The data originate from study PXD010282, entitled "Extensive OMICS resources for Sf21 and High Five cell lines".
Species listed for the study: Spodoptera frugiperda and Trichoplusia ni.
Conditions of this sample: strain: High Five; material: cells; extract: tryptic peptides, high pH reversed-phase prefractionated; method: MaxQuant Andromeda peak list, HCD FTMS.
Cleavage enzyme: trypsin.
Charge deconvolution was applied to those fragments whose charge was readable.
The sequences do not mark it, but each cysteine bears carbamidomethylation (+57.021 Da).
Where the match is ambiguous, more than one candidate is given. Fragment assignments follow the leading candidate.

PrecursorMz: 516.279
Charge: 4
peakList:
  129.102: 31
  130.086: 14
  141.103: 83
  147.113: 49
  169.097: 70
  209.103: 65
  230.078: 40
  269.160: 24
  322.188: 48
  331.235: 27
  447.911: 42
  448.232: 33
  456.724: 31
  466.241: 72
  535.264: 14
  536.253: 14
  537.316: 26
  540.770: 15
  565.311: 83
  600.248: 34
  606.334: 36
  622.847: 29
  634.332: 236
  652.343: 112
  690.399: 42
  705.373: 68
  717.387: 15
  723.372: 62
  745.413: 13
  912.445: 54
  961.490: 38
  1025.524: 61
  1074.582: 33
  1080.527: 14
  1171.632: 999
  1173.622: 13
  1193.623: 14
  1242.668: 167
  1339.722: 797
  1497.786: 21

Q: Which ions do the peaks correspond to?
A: 147.113 -> y1; 331.235 -> y3; 745.413 -> y6; 961.490 -> y8; 1074.582 -> y9; 1171.632 -> y10; 1242.668 -> y11; 1339.722 -> y12; 1497.786 -> y14; 209.103 -> b2; 322.188 -> b3; 466.241 -> b5; 565.311 -> b6; 652.343 -> b7; 723.372 -> b8; 129.102 -> y1-H2O; 130.086 -> y1-NH3; 448.232 -> b5-H2O; 634.332 -> b7-H2O; 705.373 -> b8-H2O; 537.316 -> a6; 141.103 -> internal AP-CO; 169.097 -> internal AP

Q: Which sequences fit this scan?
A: AHLSGVSAPAPLTDREEALK (confidence 0.99)

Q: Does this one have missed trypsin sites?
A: 1 skipped, after R15.

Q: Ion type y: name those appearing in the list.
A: y1, y3, y6, y8, y9, y10, y11, y12 and y14.